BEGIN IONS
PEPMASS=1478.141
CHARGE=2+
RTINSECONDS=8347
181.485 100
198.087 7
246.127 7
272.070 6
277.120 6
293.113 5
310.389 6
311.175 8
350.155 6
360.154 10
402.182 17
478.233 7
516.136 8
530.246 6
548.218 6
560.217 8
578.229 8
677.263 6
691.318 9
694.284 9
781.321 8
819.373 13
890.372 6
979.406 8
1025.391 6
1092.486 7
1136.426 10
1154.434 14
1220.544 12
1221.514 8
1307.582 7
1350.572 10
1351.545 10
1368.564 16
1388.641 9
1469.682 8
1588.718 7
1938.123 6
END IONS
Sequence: AMFESQSEDELTPFDMSIQC[+57.0215]IQSVY
Conf.: 0.90
Other contenders: n/a
Calculated monoisotopic mass: 2954.2660 Da
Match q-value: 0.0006
Protein's organism: Homo sapiens
Measured neutral mass: 2954.267 Da
Specificity: one end was not made by the enzyme
Fragment assignments: {"350.16": "b3", "360.15": "PFD internal", "402.18": "IQC[+57.0215] internal", "478.23": "y4-H2O", "548.22": "b5-H2O", "578.23": "PFDMS internal", "677.26": "b6-NH3", "691.32": "PFDMSI internal", "694.28": "b6", "781.32": "b7", "1025.39": "b9", "1136.43": "b10-H2O", "1154.43": "b10", "1351.55": "b12-NH3", "1368.56": "b12"}

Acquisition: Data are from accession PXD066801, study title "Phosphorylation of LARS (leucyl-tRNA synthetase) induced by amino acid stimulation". Taxon: Homo sapiens. The study asks which post-translational modifications leucyl-tRNA synthetase (LARS) acquires when cells are stimulated with amino acids, linked to its lysosomal, mTORC1-activating role. FLAG-tagged LARS expressed in HEK293T cells was affinity-purified after 24 h amino acid starvation or after 1 h amino acid restimulation, and the LARS gel band was analysed for phosphorylation. Conditions of this sample: strain: HEK293T; material: cells; genotype: overexpression of FLAG-tagged LARS; extract: anti-FLAG affinity purification, in-gel digest of LARS band. The digesting enzyme was trypsin. The instrument in this experiment was Orbitrap Eclipse.